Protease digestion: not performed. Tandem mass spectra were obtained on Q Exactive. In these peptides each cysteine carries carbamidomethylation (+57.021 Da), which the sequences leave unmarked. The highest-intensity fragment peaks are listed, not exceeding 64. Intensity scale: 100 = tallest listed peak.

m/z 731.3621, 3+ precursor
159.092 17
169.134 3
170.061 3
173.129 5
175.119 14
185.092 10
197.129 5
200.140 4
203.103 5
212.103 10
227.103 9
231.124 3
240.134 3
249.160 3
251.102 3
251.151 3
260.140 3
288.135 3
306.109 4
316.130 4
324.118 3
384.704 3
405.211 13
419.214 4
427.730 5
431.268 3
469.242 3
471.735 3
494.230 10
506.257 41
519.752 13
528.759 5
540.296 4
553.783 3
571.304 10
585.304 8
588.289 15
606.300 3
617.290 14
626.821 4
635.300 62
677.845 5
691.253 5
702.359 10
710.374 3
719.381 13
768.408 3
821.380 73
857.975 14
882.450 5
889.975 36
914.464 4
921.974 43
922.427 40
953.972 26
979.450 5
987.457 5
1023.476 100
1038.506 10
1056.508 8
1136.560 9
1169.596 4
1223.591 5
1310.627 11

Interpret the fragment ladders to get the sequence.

Precursor: m/z 731.3621; charge: 3+; neutral mass: 2191.064 Da.

y ladder, read from the C-terminal end, beginning with water plus a proton (19.018):
y1 175.119: +156.101 = R
y3 405.211: +230.092 = a gap consistent with E + T, or M + V
y4 506.257: +101.046 = T
y5 635.300: +129.043 = E
y6 821.380: +186.080 = W
y7 922.427: +101.047 = T
y8 1023.476: +101.049 = T
y9 1136.560: +113.084 = L/I
y10 1223.591: +87.031 = S
y11 1310.627: +87.036 = S
What remains between the final y ion and the whole peptide (MH+)? 881.44 = an unread stretch

The b-ion series, read from the N-terminus, with a start of 1.007 (one proton):
b2 212.103: +211.096 = a gap consistent with N + P
b4 469.242: +257.139 = a gap consistent with E + K, or R + T
b5 606.300: +137.058 = H
b6 719.381: +113.081 = L/I
b7 882.450: +163.069 = Y
b9 1056.508: +174.058 = a gap consistent with S + S
b10 1169.596: +113.088 = L/I

From these steps alone: <211.096><257.139>HLYSSLTTWET<230.092>R. Each L may be isoleucine.

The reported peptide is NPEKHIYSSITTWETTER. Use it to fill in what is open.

211.096 Da is NP, whose residues add up to 211.096.
257.139 Da is EK, whose residues add up to 257.138.
230.092 Da is TE, whose residues add up to 230.090.
Its calculated mass is 2191.055 Da, and the precursor gives 2191.064.

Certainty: 99%
Peaks accounted for:
- immonium W, 159.092
- y1, 175.119
- int(TT-18), 185.092
- int(TT), 203.103
- b2, 212.103
- int(PE), 227.103
- int(YS), 251.102
- int(HI), 251.151
- int(TW-28), 260.140
- int(TW), 288.135
- int(WE), 316.130
- b3-17, 324.118
- y3, 405.211
- b4, 469.242
- y4, 506.257
- b9-18(2+), 519.752
- b9(2+), 528.759
- b10(2+), 585.304
- b5-18, 588.289
- b5, 606.300
- y5-18, 617.290
- b11-18(2+), 626.821
- y5, 635.300
- b6-17, 702.359
- b6, 719.381
- int(PEKHIY), 768.408
- y6, 821.380
- b7, 882.450
- y7, 922.427
- y8, 1023.476
- b9-18, 1038.506
- b9, 1056.508
- y9, 1136.560
- b10, 1169.596
- y10, 1223.591
- y11, 1310.627